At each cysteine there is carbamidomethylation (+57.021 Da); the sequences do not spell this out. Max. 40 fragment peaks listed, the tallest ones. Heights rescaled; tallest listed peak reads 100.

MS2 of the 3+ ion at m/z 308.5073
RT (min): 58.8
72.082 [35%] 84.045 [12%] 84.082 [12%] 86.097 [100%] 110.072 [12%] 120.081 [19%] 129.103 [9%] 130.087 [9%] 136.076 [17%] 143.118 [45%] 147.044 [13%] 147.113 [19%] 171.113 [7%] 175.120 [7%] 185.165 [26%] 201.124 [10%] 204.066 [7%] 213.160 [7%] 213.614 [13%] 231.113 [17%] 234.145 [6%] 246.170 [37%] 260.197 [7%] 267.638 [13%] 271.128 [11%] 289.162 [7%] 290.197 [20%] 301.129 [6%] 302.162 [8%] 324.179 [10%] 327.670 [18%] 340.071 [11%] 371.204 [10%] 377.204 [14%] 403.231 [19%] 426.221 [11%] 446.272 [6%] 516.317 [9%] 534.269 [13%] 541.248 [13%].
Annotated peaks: 72.082 (immonium V) | 86.097 (immonium L/I) | 110.072 (immonium H) | 143.118 (a2) | 171.113 (b2) | 175.120 (y1) | 185.165 (int. LV-CO) | 213.160 (int. LV) | 213.614 (y4 2+) | 271.128 (y5 2+) | 289.162 (y3) | 327.670 (y6 2+) | 377.204 (y7 2+) | 426.221 (y4) | 541.248 (y5)
Plausible peptides: {"GLVLDHGGR": "very high"}
Modified residues: none; Precursor mass error: +1.7 ppm; Intensity explained: 50%; Species: Saccharomyces cerevisiae; Residues whose order the peaks leave open: G1-L2

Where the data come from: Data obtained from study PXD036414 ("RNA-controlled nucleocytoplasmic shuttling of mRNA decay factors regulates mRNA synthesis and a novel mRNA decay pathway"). The sample was prepared from Saccharomyces cerevisiae. Sample conditions: treatment: anti-FLAG pull-down (bait Xrn1-FLAG); extract: SDS-PAGE in-gel tryptic digest. Proteins were proteolysed with trypsin. Instrument and fragmentation method: Q Exactive, HCD.